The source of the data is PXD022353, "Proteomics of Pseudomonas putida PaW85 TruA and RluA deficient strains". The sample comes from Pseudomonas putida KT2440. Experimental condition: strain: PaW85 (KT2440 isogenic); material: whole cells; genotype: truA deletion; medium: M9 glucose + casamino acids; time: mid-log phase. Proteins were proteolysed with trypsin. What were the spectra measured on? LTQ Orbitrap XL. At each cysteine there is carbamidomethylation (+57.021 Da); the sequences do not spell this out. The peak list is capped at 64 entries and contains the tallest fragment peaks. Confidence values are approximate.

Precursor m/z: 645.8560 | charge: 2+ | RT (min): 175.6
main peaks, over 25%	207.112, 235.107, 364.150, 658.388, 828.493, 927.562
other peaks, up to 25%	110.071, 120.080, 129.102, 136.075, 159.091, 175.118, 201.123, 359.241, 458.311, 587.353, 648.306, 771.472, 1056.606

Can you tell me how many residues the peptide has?
12 amino acid residues.

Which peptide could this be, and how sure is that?
SFEVGLAEVAIR
Assignment confidence: secure

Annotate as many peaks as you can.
{"120.080": "imm. F", "175.118": "y1", "207.112": "a2", "235.107": "b2", "359.241": "y3", "364.150": "b3", "458.311": "y4", "587.353": "y5", "658.388": "y6", "771.472": "y7", "828.493": "y8", "927.562": "y9", "1056.606": "y10"}

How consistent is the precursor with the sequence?
The calculated value is m/z 645.8563, and the resulting error is -0.4 ppm.

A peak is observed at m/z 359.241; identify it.
m/z: 359.241 | Ion: y3 | Description: the last 3 residues (AIR), charge 1+

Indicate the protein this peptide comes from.
Protein tas (tas, Q88N98), residues 214 to 225.

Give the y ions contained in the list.
y1, y3, y4, y5, y6, y7, y8, y9 and y10.